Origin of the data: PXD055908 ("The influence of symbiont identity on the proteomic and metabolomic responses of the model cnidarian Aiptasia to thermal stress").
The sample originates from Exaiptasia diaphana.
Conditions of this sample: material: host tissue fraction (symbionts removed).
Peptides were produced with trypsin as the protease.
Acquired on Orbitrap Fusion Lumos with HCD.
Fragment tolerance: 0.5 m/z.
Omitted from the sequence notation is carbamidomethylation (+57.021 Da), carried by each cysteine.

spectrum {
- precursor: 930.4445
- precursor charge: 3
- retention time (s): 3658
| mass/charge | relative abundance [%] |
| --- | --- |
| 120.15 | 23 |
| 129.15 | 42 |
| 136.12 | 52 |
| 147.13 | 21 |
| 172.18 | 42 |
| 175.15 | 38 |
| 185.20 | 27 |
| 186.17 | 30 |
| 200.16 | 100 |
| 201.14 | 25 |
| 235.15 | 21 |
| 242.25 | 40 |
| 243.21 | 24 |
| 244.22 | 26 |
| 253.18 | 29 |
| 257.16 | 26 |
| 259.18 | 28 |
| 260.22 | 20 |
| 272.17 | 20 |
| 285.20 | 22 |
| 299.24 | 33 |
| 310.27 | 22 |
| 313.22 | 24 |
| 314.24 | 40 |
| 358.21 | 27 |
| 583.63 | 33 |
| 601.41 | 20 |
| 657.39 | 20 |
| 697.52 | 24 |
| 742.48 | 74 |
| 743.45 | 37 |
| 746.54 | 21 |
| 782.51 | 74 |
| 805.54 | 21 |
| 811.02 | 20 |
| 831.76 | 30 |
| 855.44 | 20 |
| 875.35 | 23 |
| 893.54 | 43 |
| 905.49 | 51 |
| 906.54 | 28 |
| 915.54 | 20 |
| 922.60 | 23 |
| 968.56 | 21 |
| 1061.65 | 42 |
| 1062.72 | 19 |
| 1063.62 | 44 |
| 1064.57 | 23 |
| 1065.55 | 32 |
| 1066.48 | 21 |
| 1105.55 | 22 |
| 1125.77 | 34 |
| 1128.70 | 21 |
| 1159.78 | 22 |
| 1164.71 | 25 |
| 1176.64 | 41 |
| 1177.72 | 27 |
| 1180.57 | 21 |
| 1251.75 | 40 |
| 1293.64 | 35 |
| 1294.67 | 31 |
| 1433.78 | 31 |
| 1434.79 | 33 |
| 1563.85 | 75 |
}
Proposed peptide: AEPGSALHEYINTINNCYPEEIVR - 90%
Modifications: only the fixed ones; Molecular formula: C121H185N33O41S; Calculated monoisotopic mass: 2788.3126 Da; Precursor error: -0.3 ppm; Matched intensity: 23%; Cleavages seen: 6 of 23; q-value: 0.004; Source protein: Sperm-associated antigen 6 (A0A913XEV6); Protein's organism: Exaiptasia diaphana
Assignments:
136.12  imm. Y
175.15  y1+
257.16  y2-NH3+ or b6++
742.48  y6+
743.45  y6+ 13C
831.76  y21+++
905.49  y7+
906.54  y7+ 13C
1065.55  y8+
1066.48  y8+ 13C
1128.70  b20-H2O++
1293.64  y10+
1294.67  y10+ 13C